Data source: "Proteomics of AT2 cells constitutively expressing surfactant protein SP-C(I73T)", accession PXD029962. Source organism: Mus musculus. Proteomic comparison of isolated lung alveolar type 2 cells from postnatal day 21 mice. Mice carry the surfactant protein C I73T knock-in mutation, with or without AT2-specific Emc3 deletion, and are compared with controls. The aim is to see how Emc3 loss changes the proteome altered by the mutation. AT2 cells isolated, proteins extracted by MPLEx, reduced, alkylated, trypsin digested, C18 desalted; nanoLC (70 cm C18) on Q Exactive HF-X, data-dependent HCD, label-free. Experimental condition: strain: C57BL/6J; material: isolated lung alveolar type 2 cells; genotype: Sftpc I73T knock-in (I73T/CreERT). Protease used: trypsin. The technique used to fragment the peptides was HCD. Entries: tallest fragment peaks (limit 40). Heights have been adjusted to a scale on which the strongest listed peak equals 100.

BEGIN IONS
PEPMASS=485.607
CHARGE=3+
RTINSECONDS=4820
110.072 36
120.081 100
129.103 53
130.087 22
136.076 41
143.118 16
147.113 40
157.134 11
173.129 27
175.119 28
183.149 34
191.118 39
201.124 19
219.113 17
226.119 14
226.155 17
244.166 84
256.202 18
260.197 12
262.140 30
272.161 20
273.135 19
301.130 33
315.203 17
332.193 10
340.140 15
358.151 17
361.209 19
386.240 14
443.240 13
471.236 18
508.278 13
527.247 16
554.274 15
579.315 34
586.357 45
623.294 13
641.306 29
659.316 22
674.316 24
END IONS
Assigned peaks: y1 (147.11), y2 (244.17), y3 (315.20), y4 (386.24), y6 (586.36), b2 (301.13), b3 (358.15), b4 (471.24), b6 (659.32), y1-H2O (129.10), y1-NH3 (130.09), y2-H2O (226.16), b3-H2O (340.14), b5-H2O (554.27), b6-H2O (641.31), a2 (273.14), a4 (443.24), IS-CO internal (173.13), IS internal (201.12), GIT internal (272.16), imm H (110.07), imm Y (136.08)
Match: HYGITSPISLAAPK - 0.99
PTMs: none
Molecular formula: C67H107N17O19
Calculated mass: 1453.7929 Da
Explained intensity: 58%
Cleavages seen: 9 of 13
Source protein: Poly(A) polymerase alpha (Papola, Q61183)
Position in protein: 19-32
Protein's organism: Mus musculus
Measured neutral mass: 1453.799 Da
Stretches of unproven order: H1-Y2, T5-S6, P7-I8, S9-L10